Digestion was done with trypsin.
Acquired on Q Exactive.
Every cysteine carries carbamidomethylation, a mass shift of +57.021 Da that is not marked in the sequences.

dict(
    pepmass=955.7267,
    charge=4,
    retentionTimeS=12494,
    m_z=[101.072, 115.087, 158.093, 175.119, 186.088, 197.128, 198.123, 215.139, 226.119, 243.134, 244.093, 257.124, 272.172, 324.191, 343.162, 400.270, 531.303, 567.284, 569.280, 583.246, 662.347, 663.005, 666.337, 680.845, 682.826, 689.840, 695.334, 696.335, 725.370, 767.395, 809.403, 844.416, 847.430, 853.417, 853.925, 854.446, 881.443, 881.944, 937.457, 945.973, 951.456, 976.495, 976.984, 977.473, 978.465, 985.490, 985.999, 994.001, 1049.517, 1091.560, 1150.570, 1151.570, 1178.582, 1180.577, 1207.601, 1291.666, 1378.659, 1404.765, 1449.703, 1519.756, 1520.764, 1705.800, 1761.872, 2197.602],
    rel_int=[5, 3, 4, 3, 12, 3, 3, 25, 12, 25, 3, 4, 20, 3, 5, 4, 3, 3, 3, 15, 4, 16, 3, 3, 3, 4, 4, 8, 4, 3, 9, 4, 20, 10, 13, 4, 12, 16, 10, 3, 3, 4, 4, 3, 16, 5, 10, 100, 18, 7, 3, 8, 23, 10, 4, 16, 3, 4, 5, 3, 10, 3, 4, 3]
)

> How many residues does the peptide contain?
Peptide length = 35 residues.

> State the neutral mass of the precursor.
Take the m/z, subtract 1.00728, multiply what remains by 4, and you get 3818.878 Da.

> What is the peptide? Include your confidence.
#1 EIVQDVTLHDLDAANAQPQGGQDILSLMGQMMKPR (confidence 0.99)

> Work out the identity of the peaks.
* 101.072 = Imm-Q
* 158.093 = y(1)-NH3
* 175.119 = y(1)
* 186.088 = internal AN
* 198.123 = internal QP-CO
* 215.139 = a(2)
* 226.119 = internal QP
* 243.134 = b(2)
* 244.093 = internal QD
* 257.124 = internal AAN
* 272.172 = y(2)
* 324.191 = b(3)-H2O
* 343.162 = internal VQD
* 400.270 = y(3)
* 531.303 = y(4)
* 567.284 = b(5)-H2O
* 583.246 = internal PQGGQD
* 662.347 = y(5)
* 663.005 = y(18)(3+)
* 666.337 = b(6)-H2O
* 680.845 = b(12)-H2O(2+)
* 689.840 = b(12)(2+)
* 725.370 = b(13)(2+)
* 767.395 = y(21)(3+)
* 809.403 = b(15)-NH3(2+)
* 844.416 = b(16)-H2O(2+)
* 847.430 = y(7)
* 853.417 = b(16)(2+)
* 853.925 = b(16)(2+) iso1
* 881.443 = y(16)(2+)
* 881.944 = y(16)(2+) iso1
* 951.456 = prec-NH3(4+)
* 978.465 = y(8)
* 985.490 = y(18)-NH3(2+)
* 985.999 = y(18)-NH3(2+) iso1
* 994.001 = y(18)(2+)
* 1049.517 = b(20)-H2O(2+)
* 1091.560 = y(9)
* 1150.570 = b(10)
* 1178.582 = y(10)
* 1291.666 = y(11)
* 1378.659 = b(12)
* 1404.765 = y(12)
* 1449.703 = b(13)
* 1519.756 = y(13)
* 1520.764 = b(14)
* 1761.872 = y(16)

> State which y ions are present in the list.
y1, y2, y3, y4, y5, y7, y8, y9, y10, y11, y12, y13, y16, y18 and y21.

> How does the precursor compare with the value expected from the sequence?
Calculated m/z 955.7261 implies an error of +0.6 ppm.

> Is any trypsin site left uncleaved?
No.